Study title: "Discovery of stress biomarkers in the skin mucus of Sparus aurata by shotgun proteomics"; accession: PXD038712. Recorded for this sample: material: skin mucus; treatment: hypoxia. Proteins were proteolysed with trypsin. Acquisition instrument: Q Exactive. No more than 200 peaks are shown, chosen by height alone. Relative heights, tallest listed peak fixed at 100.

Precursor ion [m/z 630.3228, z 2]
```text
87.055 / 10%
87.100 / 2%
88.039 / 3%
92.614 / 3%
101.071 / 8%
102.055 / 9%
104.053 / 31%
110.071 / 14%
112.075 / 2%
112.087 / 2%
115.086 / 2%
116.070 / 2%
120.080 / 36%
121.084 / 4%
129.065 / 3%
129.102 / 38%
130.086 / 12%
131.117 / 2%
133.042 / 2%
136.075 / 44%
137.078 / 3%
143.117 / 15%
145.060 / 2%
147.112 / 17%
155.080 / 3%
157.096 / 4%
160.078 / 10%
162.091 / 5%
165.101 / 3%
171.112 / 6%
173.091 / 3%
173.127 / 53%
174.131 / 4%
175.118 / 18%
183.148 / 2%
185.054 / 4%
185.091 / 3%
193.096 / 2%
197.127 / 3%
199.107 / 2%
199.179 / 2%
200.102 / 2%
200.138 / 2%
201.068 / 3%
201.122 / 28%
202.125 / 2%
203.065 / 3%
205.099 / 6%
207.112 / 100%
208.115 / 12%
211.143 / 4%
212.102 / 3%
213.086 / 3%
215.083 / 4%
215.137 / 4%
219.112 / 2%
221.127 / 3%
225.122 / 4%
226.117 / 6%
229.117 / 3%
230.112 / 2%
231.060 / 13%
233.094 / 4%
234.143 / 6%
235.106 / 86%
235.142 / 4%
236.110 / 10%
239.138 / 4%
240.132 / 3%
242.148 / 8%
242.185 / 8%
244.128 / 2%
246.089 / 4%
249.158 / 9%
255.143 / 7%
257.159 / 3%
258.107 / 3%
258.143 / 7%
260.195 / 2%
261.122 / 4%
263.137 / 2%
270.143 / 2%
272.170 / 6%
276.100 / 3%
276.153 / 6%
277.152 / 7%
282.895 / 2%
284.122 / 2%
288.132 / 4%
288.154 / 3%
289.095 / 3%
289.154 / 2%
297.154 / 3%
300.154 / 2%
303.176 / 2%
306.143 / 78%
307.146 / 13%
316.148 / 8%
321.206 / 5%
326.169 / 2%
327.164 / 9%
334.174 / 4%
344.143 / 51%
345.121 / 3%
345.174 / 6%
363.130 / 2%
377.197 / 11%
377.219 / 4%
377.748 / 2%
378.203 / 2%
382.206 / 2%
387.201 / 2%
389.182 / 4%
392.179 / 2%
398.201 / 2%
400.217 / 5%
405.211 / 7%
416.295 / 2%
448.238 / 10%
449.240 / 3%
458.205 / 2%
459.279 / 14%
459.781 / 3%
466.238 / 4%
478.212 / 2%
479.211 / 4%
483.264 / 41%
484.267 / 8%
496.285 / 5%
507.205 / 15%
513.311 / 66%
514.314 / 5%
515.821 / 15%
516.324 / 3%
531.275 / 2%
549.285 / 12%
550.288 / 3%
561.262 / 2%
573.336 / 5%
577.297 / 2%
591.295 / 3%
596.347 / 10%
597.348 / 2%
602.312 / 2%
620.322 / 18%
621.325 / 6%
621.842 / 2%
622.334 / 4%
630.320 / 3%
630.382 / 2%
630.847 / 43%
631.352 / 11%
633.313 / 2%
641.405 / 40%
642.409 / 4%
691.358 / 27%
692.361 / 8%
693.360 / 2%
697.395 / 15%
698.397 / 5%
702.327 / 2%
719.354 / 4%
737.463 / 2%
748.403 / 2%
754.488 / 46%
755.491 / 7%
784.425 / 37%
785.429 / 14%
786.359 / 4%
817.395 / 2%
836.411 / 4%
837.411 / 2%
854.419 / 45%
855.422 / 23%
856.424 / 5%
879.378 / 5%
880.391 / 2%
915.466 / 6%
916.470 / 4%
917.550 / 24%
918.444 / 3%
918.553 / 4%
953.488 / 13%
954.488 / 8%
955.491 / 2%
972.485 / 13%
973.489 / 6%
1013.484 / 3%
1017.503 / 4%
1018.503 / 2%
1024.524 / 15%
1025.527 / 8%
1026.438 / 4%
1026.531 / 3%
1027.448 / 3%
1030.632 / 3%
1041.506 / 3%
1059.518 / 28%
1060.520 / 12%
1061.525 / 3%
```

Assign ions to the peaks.
y1 +R 175.118 | y2 +P 272.170 | y4 +PN 483.264 | y5 +L 596.347 | y6 +T 697.395 | y7 +S 784.425 | y8 +M 915.466 | y9 +G 972.485 | y10 +S 1059.518 | b2 +SL 201.122 | b3 +S 288.154 | b4 +G 345.174 | y2-NH3 255.143 | y4-NH3 466.238 | y10-H2O 1041.506 | b3-H2O 270.143 | b4-H2O 327.164 | b5-H2O 458.205 | a2 173.127 | prec++ 630.320 | internal LSG-H2O 240.132 | internal LSG 258.143 | internal SGM 276.100 | internal SGMS 363.130 | internal LSGM 389.182 | imm(N) 87.055 | imm(M) 104.053 | imm(R-NH3) 112.087 | a2 13C 174.131 | b2 13C 202.125 | y4 13C 484.267 | y5 13C 597.348 | y6 13C 698.397 | y7 13C 785.429 | y8 13C 916.470 | y9 13C 973.489 | y10 13C 1060.520 | y10 13C2 1061.525

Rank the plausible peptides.
SLSGMSTLPNPR (99%)
Likely interfering peptide: SFAVYAATATEK (2+), giving y1 147.112 | b2 235.106 | y2 276.153 | b3 306.143 | y3 377.197 | b4 405.211 | y4 448.238 | y5 549.285 | y6 620.322 | y7 691.358 | y8 854.419 | y9 953.488 | y10 1024.524